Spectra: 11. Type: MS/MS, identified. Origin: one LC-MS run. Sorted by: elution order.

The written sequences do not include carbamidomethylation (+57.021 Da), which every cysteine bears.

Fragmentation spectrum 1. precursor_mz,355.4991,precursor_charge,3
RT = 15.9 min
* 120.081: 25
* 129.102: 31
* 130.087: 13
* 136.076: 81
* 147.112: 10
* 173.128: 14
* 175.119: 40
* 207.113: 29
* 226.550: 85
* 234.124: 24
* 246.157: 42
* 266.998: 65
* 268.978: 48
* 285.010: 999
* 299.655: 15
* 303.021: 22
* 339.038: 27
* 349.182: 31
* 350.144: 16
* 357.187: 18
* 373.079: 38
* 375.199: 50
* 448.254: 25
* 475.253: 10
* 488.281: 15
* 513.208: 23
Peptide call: M[+15.9949]EHYLEAR (very likely, 90%)
Mods: oxidation on M1
Formula: C45H69N13O15S
What each peak is: 136.076 [Y immonium], 175.119 [y1], 246.157 [y2], 350.144 [b3-CH4SO], 357.187 [y3-H2O], 375.199 [y3], 488.281 [y4], 513.208 [b4-CH4SO]

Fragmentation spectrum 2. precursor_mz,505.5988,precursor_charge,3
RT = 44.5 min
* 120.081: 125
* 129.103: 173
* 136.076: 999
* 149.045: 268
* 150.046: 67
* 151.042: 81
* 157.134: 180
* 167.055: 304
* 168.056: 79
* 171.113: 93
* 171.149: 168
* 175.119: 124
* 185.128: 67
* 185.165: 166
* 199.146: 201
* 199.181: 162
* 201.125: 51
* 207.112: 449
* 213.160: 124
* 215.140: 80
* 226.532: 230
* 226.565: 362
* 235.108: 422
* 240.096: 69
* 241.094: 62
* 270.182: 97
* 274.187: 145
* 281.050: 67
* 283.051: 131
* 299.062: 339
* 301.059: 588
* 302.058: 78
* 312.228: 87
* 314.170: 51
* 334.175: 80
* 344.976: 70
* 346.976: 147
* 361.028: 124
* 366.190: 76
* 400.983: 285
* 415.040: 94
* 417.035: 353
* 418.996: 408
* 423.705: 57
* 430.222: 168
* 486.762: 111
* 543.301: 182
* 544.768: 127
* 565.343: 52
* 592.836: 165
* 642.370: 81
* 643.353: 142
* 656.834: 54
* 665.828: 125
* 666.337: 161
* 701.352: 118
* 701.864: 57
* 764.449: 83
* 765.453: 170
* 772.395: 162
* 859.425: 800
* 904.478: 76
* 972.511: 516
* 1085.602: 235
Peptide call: LAELLEDEAEARR (very likely, 90%)
Mods: none
Formula: C63H107N19O24
Protein match: Nonmuscle myosin heavy chain b (DAEQUDRAFT_732373, A0A165LNU6)
What each peak is: 157.134 [a2], 175.119 [y1], 185.128 [b2], 314.170 [b3], 366.190 [y6++], 423.705 [y7++], 544.768 [y9++], 656.834 [y11-H2O++], 665.828 [y11++], 701.352 [y12++]

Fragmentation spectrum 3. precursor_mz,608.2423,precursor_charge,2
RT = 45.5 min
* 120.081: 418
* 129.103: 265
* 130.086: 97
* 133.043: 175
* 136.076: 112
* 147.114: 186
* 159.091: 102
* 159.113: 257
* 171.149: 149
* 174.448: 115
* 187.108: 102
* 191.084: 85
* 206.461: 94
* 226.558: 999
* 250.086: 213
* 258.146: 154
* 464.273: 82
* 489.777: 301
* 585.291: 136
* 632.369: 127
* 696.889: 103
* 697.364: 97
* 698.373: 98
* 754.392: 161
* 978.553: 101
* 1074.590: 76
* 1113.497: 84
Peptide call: SVAAFSDGACCA (very likely, 90%)
Mods: only the fixed ones
Formula: C48H74N14O19S2
Protein match: Amine oxidase (FOMPIDRAFT_102040, S8EXF9)
What each peak is: 120.081 [F immonium], 133.043 [C(cam) immonium], 159.113 [a2], 187.108 [b2], 250.086 [y2], 258.146 [b3]

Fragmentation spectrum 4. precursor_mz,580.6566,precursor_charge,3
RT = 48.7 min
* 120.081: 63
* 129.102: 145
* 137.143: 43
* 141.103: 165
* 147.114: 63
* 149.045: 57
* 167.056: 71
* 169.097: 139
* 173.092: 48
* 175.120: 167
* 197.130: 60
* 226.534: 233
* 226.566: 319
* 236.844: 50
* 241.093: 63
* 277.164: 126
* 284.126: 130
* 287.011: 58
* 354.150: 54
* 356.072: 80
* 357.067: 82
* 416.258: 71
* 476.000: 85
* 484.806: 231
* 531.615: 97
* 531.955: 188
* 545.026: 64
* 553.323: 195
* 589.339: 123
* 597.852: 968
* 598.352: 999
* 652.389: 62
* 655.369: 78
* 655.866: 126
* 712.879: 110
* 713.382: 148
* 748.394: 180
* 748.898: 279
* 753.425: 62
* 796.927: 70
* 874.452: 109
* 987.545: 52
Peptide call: DTQRPYLLTVHGLAR (very likely, 90%)
Mods: none
Formula: C77H126N24O22
Protein match: Lon protease homolog (FOMPIDRAFT_1128714, S8DXI6)
What each peak is: 175.120 [y1], 277.164 [y5++], 416.258 [y4], 553.323 [y5], 652.389 [y6], 753.425 [y7], 874.452 [b7], 987.545 [b8]

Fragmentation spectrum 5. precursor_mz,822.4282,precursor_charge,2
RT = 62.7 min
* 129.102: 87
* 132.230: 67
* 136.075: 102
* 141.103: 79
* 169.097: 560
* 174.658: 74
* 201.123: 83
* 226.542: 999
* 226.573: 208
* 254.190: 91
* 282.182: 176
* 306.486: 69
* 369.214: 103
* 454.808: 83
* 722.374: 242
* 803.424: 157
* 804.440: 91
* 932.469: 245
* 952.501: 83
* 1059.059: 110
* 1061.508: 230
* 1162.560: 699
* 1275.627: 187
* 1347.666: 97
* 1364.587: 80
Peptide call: ISPAITEEASEELVR (very likely, 90%)
Mods: none
Formula: C70H118N18O27
Protein match: DNA replication licensing factor MCM4 (FOMPIDRAFT_141428, S8F3R6)
What each peak is: 201.123 [b2], 282.182 [internal PAI], 369.214 [b4], 722.374 [y13++], 803.424 [y7], 932.469 [y8], 1061.508 [y9], 1162.560 [y10], 1275.627 [y11]

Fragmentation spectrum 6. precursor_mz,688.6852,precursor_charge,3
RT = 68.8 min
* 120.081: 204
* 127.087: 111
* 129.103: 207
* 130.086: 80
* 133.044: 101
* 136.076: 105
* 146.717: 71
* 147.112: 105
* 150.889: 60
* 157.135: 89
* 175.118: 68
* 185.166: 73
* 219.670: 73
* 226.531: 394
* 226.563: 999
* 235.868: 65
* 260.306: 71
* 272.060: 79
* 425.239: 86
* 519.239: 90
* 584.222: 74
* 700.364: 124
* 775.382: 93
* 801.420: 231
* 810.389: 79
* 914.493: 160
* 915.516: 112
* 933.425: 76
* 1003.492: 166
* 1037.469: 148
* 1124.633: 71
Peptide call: IGPSHQAGSDSLLTASTFFK (very likely, 90%)
Mods: none
Formula: C92H142N24O30
What each peak is: 120.081 [F immonium], 129.103 [y1-H2O], 130.086 [y1-NH3], 147.112 [y1], 519.239 [b11++], 700.364 [y6], 801.420 [y7], 914.493 [y8], 1037.469 [b11]

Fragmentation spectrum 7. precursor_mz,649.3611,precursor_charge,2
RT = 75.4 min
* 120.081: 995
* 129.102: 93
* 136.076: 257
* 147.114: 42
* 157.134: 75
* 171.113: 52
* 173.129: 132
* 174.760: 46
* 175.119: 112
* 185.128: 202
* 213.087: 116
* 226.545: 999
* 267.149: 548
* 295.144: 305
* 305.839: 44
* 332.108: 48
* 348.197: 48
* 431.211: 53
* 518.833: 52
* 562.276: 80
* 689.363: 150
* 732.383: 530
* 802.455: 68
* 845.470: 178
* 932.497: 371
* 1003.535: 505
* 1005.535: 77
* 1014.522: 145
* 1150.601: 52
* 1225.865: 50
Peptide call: LAVPDIPTAWSK (very likely, 90%)
Mods: none
Formula: C61H96N14O17
What each peak is: 129.102 [y1-H2O], 147.114 [y1], 157.134 [a2], 185.128 [b2], 689.363 [y6], 802.455 [y7], 1014.522 [y9]
Likely also present: FFASLGLNCIR, charge 2, m/z 649.34; its peaks: 175.119 [y1], 295.144 [b2], 562.276 [y4], 732.383 [y6], 845.470 [y7], 932.497 [y8], 1003.535 [y9], 1150.601 [y10]

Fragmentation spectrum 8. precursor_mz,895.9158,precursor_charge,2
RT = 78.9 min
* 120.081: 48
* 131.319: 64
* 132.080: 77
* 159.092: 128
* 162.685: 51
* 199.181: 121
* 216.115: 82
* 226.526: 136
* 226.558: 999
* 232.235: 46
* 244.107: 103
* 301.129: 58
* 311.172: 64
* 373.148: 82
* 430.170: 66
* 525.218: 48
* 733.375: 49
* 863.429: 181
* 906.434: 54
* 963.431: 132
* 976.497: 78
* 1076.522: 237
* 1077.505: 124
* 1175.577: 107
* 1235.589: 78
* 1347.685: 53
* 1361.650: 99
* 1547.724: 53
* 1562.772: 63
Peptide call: GWGEWVIDDQEEVTK (near certain, 99%)
Mods: none
Formula: C80H115N19O28
Protein match: NADP-dependent oxidoreductase domain-containing protein (FOMPIDRAFT_1026254, S8EXJ8)
What each peak is: 159.092 [W immonium], 216.115 [a2], 244.107 [b2], 301.129 [b3], 373.148 [internal WGE], 430.170 [b4], 733.375 [y6], 963.431 [y8], 1076.522 [y9], 1175.577 [y10], 1361.650 [y11], 1547.724 [y13]

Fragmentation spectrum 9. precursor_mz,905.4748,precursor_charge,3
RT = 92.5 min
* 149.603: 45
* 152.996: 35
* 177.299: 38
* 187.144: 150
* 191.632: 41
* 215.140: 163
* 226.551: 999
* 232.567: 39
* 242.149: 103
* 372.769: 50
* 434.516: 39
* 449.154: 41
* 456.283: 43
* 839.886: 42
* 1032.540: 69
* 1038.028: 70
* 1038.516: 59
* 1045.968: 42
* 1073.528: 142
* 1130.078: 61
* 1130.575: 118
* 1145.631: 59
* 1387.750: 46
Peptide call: TLLQLASDQDELELLSLDRADVEK (very likely, 90%)
Mods: none
Formula: C116H196N30O44
Protein match: Eukaryotic translation initiation factor 3 subunit M (FOMPIDRAFT_1037362, S8E212)
What each peak is: 187.144 [a2], 215.140 [b2], 456.283 [b4], 1032.540 [y9], 1038.028 [y18++], 1073.528 [y19++], 1130.078 [y20++], 1130.575 [y20++ iso1], 1145.631 [y10], 1387.750 [y12]

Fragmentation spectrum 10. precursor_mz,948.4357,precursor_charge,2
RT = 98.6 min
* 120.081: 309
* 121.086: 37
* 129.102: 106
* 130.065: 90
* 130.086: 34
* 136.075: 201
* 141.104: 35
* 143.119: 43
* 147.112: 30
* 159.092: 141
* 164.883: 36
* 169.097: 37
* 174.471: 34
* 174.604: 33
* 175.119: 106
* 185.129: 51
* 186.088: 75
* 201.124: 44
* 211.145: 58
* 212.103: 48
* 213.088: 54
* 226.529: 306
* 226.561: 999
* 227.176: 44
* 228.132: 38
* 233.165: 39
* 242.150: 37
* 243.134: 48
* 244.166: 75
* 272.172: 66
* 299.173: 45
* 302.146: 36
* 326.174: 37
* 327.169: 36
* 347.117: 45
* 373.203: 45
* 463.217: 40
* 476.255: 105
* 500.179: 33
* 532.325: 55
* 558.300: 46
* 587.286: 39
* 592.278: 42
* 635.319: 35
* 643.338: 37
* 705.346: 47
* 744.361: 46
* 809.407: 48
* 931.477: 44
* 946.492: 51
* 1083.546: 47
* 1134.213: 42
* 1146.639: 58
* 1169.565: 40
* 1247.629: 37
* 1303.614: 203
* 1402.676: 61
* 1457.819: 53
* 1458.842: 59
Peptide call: DSSGFVGYCYLDLFPR (very likely, 90%)
Mods: only the fixed ones
Formula: C87H122N20O26S
Protein match: Metalloprotease (FOMPIDRAFT_159018, S8FVW8)
What each peak is: 120.081 [F immonium], 121.086 [F immonium iso1], 136.075 [Y immonium], 175.119 [y1], 272.172 [y2], 347.117 [b4], 532.325 [y4], 1303.614 [y10], 1402.676 [y11]

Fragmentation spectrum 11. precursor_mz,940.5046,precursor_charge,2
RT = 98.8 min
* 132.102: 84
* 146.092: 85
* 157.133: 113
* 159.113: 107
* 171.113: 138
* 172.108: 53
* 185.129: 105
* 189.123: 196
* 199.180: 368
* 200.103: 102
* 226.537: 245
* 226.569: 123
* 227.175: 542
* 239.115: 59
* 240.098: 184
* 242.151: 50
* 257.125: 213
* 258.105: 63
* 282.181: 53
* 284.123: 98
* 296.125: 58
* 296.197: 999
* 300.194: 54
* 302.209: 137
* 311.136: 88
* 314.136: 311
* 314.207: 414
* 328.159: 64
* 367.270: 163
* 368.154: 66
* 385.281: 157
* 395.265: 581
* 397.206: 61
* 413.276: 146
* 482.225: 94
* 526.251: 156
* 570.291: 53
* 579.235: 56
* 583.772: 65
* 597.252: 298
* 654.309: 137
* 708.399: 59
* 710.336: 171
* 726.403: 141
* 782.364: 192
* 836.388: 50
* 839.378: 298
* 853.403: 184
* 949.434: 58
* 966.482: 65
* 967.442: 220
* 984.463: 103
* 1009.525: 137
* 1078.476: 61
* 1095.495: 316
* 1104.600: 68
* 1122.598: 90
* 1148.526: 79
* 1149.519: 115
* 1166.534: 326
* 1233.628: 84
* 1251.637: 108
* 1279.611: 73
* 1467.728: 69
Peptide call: ILSVPTDPADLEQQALGL (near certain, 99%)
Mods: none
Formula: C83H138N20O29
Protein match: Pyruvate kinase (FOMPIDRAFT_87594, S8EID1)
What each peak is: 132.102 [y1], 157.133 [internal AL-CO], 171.113 [y2-H2O], 172.108 [internal QA-CO], 185.129 [internal AL], 189.123 [y2], 199.180 [a2], 200.103 [internal QA], 227.175 [b2], 242.151 [internal ALG], 257.125 [internal QQ], 282.181 [internal LSV-H2O], 284.123 [internal DPA], 296.125 [internal PTD-H2O], 296.197 [b3-H2O], 300.194 [internal LSV], 302.209 [y3], 314.136 [internal PTD], 314.207 [b3], 328.159 [internal QQA], 385.281 [a4], 395.265 [b4-H2O], 397.206 [internal PADL], 413.276 [b4], 482.225 [internal PTDPA], 526.251 [internal PADLE], 597.252 [internal PTDPAD], 654.309 [internal PADLEQ], 708.399 [b7-H2O], 726.403 [b7], 1009.525 [b10], 1104.600 [b11-H2O], 1122.598 [b11], 1233.628 [b12-H2O], 1251.637 [b12], 1467.728 [y14]

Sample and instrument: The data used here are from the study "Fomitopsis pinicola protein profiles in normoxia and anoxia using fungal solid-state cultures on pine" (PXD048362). Organism: Fomitopsis pinicola. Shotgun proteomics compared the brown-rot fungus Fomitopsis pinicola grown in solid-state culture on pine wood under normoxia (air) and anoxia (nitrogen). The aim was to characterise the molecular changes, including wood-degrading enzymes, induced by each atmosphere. The enzyme used for digestion was trypsin. The spectra were recorded on Orbitrap Exploris 480.